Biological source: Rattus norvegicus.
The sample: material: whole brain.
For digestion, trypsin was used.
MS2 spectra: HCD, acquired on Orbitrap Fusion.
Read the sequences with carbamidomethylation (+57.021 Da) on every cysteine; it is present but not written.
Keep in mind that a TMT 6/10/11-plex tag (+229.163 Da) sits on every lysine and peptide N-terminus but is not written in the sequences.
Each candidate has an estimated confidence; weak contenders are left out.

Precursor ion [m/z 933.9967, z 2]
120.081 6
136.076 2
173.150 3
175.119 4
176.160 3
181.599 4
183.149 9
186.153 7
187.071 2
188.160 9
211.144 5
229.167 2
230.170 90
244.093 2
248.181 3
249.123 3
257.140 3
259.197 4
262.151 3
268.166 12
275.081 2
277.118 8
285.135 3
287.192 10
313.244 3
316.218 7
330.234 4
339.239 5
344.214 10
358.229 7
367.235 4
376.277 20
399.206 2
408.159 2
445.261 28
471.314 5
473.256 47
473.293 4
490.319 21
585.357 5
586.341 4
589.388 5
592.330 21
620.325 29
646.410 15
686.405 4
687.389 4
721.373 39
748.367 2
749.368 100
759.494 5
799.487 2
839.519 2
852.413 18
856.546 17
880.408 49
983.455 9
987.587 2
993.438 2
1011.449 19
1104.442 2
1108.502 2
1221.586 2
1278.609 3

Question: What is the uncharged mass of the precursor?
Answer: Evaluating 2 × (m/z − 1.00728) gives 1865.979 Da.

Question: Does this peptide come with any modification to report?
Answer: None to report.

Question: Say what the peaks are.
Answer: 376.277 [y1]; 490.319 [y2]; 589.388 [y3]; 646.410 [y4]; 759.494 [y5]; 856.546 [y6]; 987.587 [y7]; 287.192 [b1]; 344.214 [b2]; 473.256 [b3]; 620.325 [b4]; 749.368 [b5]; 880.408 [b6]; 1011.449 [b7]; 1108.502 [b8]; 1221.586 [b9]; 1278.609 [b10]; 473.293 [y2-NH3]; 839.519 [y6-NH3]; 993.438 [b7-H2O]; 259.197 [a1]; 316.218 [a2]; 445.261 [a3]; 592.330 [a4]; 721.373 [a5]; 852.413 [a6]; 983.455 [a7]; 183.149 [internal PL-CO]; 187.071 [internal GE]; 211.144 [internal PL]; 249.123 [internal EF-CO]; 268.166 [internal PLG]; 277.118 [internal EF]; 367.235 [internal PLGV]; 399.206 [internal MPLG]; 408.159 [internal FEM]; 120.081 [imm(F)]; 230.170 [whole tag]

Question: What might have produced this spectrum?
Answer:
1. GGEFEMMPLGVNK (prob. 0.99)

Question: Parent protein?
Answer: Murinoglobulin-1 (Mug1, Q03626), residues 710 to 722.

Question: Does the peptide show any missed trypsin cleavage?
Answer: No missed cleavages.

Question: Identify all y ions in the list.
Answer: y1, y2, y3, y4, y5, y6 and y7.